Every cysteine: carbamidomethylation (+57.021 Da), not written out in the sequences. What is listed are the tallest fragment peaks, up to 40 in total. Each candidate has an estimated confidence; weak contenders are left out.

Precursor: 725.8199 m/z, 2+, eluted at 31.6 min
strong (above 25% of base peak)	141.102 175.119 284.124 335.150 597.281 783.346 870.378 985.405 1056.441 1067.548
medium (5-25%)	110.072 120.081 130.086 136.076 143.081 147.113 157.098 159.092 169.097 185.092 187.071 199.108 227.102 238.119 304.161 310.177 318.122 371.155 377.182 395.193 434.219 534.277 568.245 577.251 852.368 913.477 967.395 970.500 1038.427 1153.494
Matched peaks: 175.119: y1 +R, 335.150: y2 +C, 434.219: y3 +V, 597.281: y4 +Y, 783.346: y6 +GE, 870.378: y7 +S, 985.405: y8 +D, 1056.441: y9 +A, 1153.494: y10 +P, 577.251: y10(2+), 395.193: b4, 318.122: y2-NH3, 852.368: y7-H2O, 967.395: y8-H2O, 1038.427: y9-H2O, 568.245: y10-H2O(2+), 377.182: b4-H2O, 141.102: int PA-CO, 157.098: int SP-CO, 169.097: int PA, 185.092: int SP, 187.071: int AD, 284.124: int PAD, 371.155: int SPAD, 136.076: immonium Y
Ranked matches: {"[-17.0265]-QVSPADSGEYVCR": "99%"}
Molecular formula: C60H91N17O23S | Monoisotopic mass: 1449.6194 Da | Mass error: +4.0 ppm | Intensity explained: 75% | Bonds covered: 9 of 12 | Protein match: Basement membrane-specific heparan sulfate proteoglycan core protein (HSPG2, P98160) | Protein positions: 2106-2118 | Residues whose order the peaks leave open: Q1-S3, G8-E9

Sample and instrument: Material from Homo sapiens was analysed. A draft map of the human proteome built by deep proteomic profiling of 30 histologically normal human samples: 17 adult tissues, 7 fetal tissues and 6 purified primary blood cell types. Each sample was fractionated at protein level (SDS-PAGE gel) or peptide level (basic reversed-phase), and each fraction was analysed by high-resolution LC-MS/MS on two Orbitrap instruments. The sample: clinical group: histologically normal; time: adult; material: kidney; extract: basic reversed-phase peptide fractionation; method: basic reversed-phase fractionation, LTQ Orbitrap Velos; fraction: 11. Tandem mass spectra were obtained by HCD.